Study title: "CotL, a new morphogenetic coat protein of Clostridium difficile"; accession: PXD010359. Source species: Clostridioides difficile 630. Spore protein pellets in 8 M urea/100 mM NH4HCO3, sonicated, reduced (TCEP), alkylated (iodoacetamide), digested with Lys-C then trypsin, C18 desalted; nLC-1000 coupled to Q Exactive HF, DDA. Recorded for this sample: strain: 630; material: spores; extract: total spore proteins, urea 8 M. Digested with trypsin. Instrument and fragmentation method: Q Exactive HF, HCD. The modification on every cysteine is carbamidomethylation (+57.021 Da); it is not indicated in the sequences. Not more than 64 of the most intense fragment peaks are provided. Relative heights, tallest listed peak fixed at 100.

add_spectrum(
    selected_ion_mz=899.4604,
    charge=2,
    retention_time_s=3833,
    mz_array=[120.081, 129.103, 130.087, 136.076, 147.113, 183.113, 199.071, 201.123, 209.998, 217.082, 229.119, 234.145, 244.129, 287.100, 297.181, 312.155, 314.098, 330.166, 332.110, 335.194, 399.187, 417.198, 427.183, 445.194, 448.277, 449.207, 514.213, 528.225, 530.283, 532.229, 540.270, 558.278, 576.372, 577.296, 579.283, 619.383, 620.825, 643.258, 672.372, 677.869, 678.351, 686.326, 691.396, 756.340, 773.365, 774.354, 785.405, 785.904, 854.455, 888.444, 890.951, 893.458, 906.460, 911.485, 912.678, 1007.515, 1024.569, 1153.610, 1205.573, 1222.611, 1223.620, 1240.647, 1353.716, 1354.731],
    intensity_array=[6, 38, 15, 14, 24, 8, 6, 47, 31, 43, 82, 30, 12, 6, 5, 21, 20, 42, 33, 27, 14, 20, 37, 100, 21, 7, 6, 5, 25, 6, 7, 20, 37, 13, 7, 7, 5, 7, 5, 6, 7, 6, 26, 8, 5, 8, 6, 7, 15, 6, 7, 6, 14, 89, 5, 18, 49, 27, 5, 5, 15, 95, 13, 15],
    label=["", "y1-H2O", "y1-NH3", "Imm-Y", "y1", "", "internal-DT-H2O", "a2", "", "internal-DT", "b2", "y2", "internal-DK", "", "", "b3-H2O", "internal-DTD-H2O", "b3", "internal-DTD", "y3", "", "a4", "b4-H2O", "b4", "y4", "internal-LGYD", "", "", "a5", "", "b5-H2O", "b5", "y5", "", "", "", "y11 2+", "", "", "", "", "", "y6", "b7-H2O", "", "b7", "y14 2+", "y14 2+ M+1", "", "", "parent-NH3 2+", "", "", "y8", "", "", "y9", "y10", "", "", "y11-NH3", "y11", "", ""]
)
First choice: LDTDISELGYDKLTSK
Match confidence: secure
Also possible: none close
Modified residues: none; Calculated mass: 1796.9044 Da